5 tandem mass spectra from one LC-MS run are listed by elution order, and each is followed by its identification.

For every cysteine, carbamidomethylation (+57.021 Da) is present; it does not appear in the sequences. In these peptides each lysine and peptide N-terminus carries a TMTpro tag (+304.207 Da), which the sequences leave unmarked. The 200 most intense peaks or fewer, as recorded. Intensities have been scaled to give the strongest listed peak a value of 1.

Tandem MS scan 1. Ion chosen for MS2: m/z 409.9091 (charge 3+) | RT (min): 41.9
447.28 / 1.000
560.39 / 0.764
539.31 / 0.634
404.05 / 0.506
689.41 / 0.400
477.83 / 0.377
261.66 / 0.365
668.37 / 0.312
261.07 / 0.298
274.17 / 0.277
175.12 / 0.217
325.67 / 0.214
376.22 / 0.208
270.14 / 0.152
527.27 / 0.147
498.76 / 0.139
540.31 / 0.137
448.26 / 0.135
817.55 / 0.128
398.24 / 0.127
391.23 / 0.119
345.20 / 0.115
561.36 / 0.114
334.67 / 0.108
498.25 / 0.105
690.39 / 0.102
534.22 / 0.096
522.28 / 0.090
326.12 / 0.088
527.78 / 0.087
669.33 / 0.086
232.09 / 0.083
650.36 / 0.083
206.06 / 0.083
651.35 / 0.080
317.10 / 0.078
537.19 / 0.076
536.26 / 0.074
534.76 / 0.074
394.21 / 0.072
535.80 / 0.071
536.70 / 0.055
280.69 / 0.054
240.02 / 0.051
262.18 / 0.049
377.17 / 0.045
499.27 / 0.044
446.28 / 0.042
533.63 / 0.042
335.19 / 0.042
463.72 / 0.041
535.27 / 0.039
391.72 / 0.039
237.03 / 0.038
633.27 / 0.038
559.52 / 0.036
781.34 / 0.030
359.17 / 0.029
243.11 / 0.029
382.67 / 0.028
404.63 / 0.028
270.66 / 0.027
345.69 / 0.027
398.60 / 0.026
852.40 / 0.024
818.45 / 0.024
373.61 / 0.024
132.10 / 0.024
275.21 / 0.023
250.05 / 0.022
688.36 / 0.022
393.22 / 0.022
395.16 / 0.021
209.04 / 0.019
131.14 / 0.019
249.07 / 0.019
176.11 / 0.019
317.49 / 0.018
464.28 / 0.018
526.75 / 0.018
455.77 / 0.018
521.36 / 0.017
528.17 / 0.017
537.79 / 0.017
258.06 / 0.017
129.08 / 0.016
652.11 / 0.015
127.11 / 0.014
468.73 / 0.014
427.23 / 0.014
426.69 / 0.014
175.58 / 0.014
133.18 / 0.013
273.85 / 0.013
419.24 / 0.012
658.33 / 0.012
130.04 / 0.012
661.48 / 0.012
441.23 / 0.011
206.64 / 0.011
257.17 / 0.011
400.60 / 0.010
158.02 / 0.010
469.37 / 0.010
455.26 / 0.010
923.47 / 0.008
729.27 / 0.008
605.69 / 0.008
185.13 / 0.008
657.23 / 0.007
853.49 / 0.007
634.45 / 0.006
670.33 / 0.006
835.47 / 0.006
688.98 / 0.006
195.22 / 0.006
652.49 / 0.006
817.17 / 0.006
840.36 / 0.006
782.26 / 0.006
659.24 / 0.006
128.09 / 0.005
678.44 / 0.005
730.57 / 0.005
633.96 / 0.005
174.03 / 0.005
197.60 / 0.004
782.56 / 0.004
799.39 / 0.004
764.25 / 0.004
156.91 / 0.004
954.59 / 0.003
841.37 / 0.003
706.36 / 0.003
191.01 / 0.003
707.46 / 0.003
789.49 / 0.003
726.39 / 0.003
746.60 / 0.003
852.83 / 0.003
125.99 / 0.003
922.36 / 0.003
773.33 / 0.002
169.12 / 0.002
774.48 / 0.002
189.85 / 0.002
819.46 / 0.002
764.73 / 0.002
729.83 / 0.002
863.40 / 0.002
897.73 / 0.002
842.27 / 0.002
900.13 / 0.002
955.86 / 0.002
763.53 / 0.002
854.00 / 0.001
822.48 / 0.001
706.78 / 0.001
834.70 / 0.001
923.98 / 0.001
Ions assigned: 175.12 y1, 206.06 y3(2+), 270.14 y4(2+), 274.17 y2, 325.67 y5-H2O(2+), 334.67 y5(2+), 345.20 b4(2+), 376.22 b1, 377.17 b1 isotope, 391.23 y6(2+), 393.22 y3-H2O, 394.21 y3-NH3, 395.16 y3-NH3 isotope, 404.05 precursor-H2O(3+), 447.28 b2, 448.26 b2 isotope, 477.83 b6(2+), 522.28 y4-NH3, 527.27 b7(2+), 539.31 y4, 540.31 y4 isotope, 560.39 b3, 561.36 b3 isotope, 650.36 y5-H2O, 668.37 y5, 669.33 y5 isotope, 689.41 b4, 690.39 b4 isotope, 781.34 y6, 782.26 y6 isotope, 817.55 b5, 818.45 b5 isotope, 852.40 y7
First choice: AALEQHVR (very strong)

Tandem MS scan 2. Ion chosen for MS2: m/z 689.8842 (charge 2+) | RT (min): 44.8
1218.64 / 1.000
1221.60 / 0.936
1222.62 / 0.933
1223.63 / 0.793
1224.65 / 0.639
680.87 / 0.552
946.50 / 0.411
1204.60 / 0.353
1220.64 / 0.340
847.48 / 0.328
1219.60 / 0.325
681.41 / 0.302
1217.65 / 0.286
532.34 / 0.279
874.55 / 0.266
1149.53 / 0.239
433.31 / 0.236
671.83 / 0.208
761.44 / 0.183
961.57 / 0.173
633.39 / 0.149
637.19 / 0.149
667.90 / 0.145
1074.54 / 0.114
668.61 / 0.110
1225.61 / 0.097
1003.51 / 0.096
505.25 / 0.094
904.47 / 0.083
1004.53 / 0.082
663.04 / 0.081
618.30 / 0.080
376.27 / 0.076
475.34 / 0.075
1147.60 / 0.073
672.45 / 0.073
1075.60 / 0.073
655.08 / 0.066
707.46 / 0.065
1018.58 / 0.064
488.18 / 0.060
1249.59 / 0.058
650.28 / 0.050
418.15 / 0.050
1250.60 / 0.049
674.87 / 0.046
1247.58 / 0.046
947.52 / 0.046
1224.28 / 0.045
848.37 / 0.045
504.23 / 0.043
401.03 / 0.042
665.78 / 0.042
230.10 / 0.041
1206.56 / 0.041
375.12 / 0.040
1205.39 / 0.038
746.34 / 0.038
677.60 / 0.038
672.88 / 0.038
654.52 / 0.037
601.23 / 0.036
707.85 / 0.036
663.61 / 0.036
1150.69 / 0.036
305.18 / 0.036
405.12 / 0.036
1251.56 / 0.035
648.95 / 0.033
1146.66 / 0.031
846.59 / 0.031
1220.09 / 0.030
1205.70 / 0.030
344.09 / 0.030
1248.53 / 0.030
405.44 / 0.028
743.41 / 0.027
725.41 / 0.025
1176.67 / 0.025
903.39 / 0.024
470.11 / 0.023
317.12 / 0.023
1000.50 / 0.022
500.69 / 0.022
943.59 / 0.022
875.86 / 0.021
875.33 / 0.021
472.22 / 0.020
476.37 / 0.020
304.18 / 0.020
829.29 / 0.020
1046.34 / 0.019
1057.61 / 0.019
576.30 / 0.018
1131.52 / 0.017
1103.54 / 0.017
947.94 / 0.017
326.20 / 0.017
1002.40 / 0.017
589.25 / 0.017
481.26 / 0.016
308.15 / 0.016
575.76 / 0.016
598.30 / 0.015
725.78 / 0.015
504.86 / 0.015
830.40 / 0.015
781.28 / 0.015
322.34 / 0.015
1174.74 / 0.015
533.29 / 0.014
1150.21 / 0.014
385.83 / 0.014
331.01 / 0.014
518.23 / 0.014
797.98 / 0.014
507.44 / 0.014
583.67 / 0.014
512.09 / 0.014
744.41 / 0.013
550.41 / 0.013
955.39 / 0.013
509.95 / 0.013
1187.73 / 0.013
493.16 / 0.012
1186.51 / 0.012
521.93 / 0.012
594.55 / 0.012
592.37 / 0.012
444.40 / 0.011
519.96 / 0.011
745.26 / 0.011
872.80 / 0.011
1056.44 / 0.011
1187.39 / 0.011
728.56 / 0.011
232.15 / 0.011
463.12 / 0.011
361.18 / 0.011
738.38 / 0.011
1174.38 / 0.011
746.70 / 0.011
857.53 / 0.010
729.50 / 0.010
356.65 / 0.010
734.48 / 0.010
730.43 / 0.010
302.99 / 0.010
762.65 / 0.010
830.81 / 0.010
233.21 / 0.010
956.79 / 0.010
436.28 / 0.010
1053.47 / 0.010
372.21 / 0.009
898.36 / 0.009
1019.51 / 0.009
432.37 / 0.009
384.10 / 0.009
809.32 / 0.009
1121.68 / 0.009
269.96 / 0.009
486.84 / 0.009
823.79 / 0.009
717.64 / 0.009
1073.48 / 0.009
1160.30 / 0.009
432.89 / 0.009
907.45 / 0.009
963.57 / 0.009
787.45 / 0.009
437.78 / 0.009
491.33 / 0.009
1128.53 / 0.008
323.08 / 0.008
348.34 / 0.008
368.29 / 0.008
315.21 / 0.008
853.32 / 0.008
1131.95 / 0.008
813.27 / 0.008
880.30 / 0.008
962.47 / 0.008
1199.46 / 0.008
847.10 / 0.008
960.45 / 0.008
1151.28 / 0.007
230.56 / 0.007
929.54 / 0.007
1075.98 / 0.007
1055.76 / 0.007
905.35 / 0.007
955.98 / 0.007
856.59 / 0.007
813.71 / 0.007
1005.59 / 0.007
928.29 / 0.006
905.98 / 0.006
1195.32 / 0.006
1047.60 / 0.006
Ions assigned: 418.15 y4, 433.31 b1, 488.18 y5-NH3, 505.25 y5, 532.34 b2, 533.29 b2 isotope, 618.30 y6, 633.39 b3, 680.87 precursor-H2O(2+), 743.41 b4-H2O, 746.34 y7, 761.44 b4, 847.48 y8, 848.37 y8 isotope, 874.55 b5, 943.59 b6-H2O, 946.50 y9, 947.52 y9 isotope, 961.57 b6, 962.47 b6 isotope, 1000.50 b7-H2O, 1018.58 b7, 1019.51 b7 isotope, 1176.67 a9, 1204.60 b9
First choice: QVTQLSGGER (very strong)

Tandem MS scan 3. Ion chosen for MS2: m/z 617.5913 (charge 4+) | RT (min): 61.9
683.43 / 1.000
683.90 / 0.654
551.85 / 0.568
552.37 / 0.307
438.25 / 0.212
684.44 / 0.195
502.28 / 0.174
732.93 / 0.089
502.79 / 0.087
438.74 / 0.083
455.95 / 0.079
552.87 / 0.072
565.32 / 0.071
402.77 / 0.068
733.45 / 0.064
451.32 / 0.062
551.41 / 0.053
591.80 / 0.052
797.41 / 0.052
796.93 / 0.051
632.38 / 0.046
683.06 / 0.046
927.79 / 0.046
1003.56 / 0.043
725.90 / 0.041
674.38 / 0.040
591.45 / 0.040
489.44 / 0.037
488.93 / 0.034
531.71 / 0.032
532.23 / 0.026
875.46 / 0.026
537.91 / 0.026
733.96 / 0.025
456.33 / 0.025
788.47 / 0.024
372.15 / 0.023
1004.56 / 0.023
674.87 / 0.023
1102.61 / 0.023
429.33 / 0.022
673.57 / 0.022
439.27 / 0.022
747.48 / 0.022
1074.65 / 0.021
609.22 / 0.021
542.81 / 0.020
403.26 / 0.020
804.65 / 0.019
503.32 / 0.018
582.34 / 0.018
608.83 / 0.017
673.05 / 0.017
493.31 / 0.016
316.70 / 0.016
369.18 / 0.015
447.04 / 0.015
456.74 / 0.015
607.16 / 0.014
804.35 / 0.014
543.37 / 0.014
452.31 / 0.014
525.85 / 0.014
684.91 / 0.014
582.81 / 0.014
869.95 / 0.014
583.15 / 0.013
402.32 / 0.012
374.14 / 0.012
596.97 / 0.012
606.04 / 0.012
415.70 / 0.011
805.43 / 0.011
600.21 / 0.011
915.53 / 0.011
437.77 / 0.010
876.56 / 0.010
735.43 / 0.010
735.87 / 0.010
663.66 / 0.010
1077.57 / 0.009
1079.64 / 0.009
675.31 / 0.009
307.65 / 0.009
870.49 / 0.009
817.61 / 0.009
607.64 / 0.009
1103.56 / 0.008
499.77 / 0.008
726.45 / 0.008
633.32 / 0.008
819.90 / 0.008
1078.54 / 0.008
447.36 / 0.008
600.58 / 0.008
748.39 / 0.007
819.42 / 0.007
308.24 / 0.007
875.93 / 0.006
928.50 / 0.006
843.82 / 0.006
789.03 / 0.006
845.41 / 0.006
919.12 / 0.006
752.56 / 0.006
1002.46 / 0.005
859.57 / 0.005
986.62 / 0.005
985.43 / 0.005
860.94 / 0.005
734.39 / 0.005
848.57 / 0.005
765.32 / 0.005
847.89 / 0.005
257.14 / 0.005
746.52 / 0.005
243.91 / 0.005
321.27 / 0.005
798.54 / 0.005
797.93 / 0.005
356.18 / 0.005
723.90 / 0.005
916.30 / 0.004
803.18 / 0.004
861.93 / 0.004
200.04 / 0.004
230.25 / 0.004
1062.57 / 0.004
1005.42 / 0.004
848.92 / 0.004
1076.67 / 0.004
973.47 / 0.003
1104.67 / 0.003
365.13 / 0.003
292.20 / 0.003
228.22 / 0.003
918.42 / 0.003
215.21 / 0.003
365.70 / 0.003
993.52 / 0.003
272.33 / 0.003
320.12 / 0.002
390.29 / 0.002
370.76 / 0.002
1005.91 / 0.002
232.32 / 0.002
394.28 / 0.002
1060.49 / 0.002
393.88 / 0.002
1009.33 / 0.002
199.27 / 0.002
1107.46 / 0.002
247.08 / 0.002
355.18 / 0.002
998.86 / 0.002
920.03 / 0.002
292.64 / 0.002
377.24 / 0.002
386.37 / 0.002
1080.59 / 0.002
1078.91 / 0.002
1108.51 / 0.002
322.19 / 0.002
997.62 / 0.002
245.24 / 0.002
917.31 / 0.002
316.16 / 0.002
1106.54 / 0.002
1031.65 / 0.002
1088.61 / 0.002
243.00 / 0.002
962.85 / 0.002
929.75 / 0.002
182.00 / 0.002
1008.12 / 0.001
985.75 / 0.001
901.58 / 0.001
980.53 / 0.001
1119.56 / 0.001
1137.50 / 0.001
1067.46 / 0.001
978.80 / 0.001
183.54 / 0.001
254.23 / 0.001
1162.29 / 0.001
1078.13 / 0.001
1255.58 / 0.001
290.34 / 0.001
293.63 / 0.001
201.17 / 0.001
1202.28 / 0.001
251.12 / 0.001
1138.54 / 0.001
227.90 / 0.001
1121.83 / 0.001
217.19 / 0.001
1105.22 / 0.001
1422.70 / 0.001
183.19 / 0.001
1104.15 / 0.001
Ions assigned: 438.25 b6(2+), 502.28 b7(2+), 542.81 b8-H2O(2+), 551.85 b8(2+), 591.45 b9-H2O(2+), 632.38 b3, 633.32 b3 isotope, 674.38 y9-H2O(2+), 683.43 y9(2+), 732.93 y10(2+), 747.48 b4, 748.39 b4 isotope, 796.93 y11(2+), 875.46 b6, 927.79 b15(2+), 1003.56 b7, 1004.56 b7 isotope, 1102.61 b8, 1103.56 b8 isotope
First choice: DLVDGAQVPNRPATDYK (very strong)

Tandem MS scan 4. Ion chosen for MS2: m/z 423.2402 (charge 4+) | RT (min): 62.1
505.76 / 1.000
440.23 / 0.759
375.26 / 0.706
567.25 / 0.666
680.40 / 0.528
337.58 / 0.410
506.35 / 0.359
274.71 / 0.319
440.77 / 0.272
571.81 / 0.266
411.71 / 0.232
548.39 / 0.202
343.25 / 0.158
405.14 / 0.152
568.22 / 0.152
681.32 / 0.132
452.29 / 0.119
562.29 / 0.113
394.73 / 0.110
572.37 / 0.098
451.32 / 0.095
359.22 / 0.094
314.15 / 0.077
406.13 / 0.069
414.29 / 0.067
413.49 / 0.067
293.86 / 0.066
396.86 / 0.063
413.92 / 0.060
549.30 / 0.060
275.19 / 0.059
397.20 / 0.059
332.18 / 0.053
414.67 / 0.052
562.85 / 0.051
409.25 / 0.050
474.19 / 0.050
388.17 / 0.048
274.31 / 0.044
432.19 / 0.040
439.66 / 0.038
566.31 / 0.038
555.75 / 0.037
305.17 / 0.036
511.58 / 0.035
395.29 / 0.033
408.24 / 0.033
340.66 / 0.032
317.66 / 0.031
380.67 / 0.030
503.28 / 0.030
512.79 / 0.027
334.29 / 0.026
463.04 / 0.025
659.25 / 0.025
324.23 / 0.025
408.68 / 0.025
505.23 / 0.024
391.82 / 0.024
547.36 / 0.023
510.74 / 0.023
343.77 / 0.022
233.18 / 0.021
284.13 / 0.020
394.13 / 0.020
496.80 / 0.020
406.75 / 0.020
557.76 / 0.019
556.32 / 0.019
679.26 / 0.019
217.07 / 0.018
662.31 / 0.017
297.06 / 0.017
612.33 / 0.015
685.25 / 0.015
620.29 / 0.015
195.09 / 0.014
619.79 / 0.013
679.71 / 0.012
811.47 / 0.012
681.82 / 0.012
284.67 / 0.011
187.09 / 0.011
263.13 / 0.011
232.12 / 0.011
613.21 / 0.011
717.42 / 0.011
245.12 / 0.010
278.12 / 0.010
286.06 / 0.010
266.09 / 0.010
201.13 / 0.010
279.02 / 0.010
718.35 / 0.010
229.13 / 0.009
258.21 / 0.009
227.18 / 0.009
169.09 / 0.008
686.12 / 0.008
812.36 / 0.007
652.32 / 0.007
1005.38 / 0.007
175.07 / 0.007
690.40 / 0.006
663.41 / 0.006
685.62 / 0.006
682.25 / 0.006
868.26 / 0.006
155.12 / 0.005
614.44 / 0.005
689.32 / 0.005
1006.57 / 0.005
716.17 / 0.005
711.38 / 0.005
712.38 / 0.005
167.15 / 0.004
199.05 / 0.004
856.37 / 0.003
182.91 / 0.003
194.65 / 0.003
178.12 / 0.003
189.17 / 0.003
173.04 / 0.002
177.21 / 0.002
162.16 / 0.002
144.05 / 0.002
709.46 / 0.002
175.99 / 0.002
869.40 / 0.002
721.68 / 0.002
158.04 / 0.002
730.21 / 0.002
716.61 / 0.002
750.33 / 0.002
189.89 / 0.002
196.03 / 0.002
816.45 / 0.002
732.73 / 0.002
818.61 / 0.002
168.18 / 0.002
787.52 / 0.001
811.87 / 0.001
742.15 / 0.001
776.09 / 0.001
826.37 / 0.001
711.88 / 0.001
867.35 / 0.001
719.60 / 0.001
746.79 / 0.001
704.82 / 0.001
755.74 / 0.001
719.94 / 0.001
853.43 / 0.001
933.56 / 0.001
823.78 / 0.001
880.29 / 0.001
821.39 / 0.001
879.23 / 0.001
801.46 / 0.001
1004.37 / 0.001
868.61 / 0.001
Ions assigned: 274.71 y2(2+), 337.58 y6(3+), 343.25 y3(2+), 375.26 y7(3+), 411.71 y4(2+), 440.23 y5(2+), 451.32 y1, 452.29 b1, 503.28 b6(2+), 505.76 y6(2+), 548.39 y2, 562.29 y7(2+), 567.25 b2, 568.22 b2 isotope, 571.81 b7(2+), 680.40 b3, 681.32 b3 isotope
First choice: FDLMGHHPK (very strong)

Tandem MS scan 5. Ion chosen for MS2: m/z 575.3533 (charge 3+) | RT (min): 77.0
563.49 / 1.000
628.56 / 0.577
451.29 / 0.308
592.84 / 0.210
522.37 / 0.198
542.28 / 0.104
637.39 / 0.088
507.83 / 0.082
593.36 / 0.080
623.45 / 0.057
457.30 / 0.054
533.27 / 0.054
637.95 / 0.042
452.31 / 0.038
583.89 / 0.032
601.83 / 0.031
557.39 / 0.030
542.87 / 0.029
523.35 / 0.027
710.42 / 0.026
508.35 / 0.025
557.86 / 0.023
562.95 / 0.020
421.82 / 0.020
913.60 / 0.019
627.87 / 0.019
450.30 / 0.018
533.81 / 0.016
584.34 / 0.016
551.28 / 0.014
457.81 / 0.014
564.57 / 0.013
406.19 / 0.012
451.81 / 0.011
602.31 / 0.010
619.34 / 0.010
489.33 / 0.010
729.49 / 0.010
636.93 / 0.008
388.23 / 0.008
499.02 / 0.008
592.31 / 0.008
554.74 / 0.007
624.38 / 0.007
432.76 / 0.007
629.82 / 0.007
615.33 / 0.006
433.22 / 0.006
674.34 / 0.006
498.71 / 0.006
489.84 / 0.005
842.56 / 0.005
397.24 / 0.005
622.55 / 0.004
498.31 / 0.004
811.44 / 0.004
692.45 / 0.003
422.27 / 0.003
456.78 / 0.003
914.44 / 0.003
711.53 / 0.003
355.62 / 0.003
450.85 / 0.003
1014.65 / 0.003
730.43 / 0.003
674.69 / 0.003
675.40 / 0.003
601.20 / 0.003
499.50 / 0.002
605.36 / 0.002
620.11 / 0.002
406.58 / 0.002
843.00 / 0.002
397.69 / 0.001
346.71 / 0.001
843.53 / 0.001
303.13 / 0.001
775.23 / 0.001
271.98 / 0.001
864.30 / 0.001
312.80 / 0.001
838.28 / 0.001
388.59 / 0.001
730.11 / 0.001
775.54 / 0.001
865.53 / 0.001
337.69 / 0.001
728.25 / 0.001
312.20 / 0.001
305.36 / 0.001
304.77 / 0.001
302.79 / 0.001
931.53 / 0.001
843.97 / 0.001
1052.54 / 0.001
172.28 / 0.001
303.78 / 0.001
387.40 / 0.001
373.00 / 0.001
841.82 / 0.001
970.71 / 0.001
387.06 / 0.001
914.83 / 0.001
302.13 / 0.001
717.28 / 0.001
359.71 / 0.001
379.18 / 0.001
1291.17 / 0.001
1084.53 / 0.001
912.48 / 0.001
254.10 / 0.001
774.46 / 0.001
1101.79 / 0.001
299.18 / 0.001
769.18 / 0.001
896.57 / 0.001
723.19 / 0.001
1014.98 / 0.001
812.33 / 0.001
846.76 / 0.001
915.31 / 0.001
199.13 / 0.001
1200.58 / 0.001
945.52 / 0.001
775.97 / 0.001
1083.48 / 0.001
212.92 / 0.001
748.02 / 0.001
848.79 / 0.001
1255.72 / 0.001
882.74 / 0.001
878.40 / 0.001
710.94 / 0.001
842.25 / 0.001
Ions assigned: 421.82 b5(2+), 451.29 y1, 457.30 b6(2+), 507.83 b7(2+), 522.37 y2, 523.35 y2 isotope, 542.28 b8-H2O(2+), 592.84 b9-H2O(2+), 601.83 b9(2+), 623.45 y3, 624.38 y3 isotope, 628.56 b10-H2O(2+), 637.39 b10(2+), 710.42 y4
First choice: LVPDLATSTAK (strong)

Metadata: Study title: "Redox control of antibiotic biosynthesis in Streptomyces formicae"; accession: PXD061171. Sample organism: Streptomyces formicae. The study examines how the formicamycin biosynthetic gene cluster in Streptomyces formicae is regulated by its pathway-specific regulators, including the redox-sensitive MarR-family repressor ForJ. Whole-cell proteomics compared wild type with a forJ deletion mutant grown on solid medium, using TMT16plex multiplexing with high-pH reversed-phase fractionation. The enzyme used for digestion was trypsin. The spectra come from Orbitrap Eclipse, and fragmentation was by CID. Fragment masses are of low resolution, good to about 0.5 m/z.